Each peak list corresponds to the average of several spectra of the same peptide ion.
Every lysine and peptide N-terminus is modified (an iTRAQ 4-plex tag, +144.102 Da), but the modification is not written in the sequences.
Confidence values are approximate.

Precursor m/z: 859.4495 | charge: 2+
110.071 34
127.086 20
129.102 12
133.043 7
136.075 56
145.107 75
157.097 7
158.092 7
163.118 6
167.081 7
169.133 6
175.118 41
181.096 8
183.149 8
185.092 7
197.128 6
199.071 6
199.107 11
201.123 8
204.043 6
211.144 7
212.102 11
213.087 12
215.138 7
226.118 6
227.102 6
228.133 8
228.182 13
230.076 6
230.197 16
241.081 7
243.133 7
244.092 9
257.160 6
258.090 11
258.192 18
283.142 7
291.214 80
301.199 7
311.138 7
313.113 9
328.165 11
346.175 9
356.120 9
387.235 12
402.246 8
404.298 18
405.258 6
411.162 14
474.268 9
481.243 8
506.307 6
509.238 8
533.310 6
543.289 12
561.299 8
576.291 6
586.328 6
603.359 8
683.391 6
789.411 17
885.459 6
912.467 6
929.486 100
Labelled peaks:
136.075	Y immonium
145.107	tag ion
158.092	y1-NH3+
175.118	y1+
230.197	a1+
257.160	y2-NH3+
258.192	b1+
328.165	int PTF-H2O
346.175	int PTF
387.235	b2+
474.268	b3+
509.238	int PTFY
533.310	a4+
543.289	b4-H2O+
561.299	b4+
789.411	b6+
912.467	y7-NH3+
929.486	y7+
Candidates: {"IESSLDPTFYFVR": "confident"}
Formula: C78[13C]3H120N17[15N]O23
Matched intensity: 47%
Bonds covered: 6 of 12
Order not fixed by the main ion series: L5-D6, P7-V12

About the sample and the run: The sample under study is from Plasmodium falciparum. How were the ions fragmented? By HCD.